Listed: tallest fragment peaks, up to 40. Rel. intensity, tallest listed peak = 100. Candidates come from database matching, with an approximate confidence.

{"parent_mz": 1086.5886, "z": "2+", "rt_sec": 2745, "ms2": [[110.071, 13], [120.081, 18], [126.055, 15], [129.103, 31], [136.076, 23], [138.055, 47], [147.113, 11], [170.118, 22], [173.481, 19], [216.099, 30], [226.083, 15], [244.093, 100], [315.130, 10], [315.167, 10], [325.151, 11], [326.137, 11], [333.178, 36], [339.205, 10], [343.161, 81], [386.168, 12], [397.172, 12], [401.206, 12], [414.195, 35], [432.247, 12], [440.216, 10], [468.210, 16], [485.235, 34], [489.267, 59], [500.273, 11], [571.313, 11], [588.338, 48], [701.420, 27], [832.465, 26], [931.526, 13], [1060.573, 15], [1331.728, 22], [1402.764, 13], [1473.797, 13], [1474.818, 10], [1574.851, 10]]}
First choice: NEVAALTAAGK(+86.04)EVMIVGVGEK
Chance of being right: 0.90
Calculated mass: 2171.1508 Da; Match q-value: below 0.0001; Taxon: Mus musculus; Order not fixed by the main ion series: N1-E2, G10-K11, G19-E20
Assigned peaks: y1-18 at 129.103, y1 at 147.113, a2 at 216.099, b2-18 at 226.083, b2 at 244.093, a3 at 315.167, b3-18 at 325.151, b3-17 at 326.137, y3 at 333.178, b3 at 343.161, b4-17 at 397.172, int. GK(+86.04)E at 401.206, b4 at 414.195, y4 at 432.247, b5-17 at 468.210, b5 at 485.235, y5 at 489.267, int. GK(+86.04)EV at 500.273, y6-17 at 571.313, y6 at 588.338, y7 at 701.420, y8 at 832.465, y9 at 931.526, y10 at 1060.573, y12 at 1331.728, y13 at 1402.764, y14 at 1473.797, y15 at 1574.851

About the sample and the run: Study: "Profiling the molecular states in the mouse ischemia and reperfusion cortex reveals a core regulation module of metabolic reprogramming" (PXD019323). The sample comes from Mus musculus. The protein sample was treated with trypsin for digestion. Acquired on Q Exactive Plus with HCD.